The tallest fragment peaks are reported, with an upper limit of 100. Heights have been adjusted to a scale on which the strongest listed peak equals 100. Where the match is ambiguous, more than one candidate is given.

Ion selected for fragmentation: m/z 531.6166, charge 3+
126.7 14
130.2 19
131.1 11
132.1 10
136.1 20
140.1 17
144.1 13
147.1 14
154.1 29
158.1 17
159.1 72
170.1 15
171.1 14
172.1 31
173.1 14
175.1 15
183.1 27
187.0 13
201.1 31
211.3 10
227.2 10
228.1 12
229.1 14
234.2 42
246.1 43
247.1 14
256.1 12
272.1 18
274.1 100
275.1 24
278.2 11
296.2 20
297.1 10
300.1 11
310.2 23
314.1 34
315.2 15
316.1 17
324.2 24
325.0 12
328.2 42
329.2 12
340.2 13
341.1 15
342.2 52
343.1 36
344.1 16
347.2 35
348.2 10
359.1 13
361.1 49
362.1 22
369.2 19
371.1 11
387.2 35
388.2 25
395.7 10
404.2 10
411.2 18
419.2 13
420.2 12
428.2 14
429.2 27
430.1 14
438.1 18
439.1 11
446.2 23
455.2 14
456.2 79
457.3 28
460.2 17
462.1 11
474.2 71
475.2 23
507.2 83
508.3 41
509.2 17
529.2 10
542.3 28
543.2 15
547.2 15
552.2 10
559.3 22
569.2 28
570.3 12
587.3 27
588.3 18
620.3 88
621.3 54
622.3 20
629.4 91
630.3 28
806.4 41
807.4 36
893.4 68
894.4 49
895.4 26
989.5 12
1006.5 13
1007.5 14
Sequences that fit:
* ISASDILSWIC(+57.02)LSK (prob. 0.99)
Chemical formula: C71H117N17O22S; Matched intensity: 34%; Cleavages seen: 12 of 13; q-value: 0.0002; Protein: Protein Thf1 (thf1, Q116P5); Organism: Trichodesmium erythraeum; Measured neutral mass: 1591.828 Da
Ions assigned:
| m/z | ion |
|---|---|
| 147.1 | y1 |
| 234.2 | y2 |
| 347.2 | y3 |
| 507.2 | y4 |
| 620.3 | y5 |
| 806.4 | y6 |
| 893.4 | y7 |
| 1006.5 | y8 |
| 201.1 | b2 |
| 272.1 | b3 |
| 359.1 | b4 |
| 474.2 | b5 |
| 587.3 | b6 |
| 341.1 | b4-H2O |
| 456.2 | b5-H2O |
| 569.2 | b6-H2O |
| 446.2 | a5 |
| 159.1 | immonium W |
| 457.3 | b5-H2O isotope |
| 475.2 | b5 isotope |
| 570.3 | b6-H2O isotope |
| 894.4 | y7 isotope |

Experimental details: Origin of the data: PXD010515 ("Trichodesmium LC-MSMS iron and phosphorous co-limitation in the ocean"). The biological source of the sample is Trichodesmium erythraeum IMS101. Enzymatic digestion was performed using trypsin. The data come from Orbitrap Fusion. Fragments were measured at unit resolution, so match them within 0.5 m/z.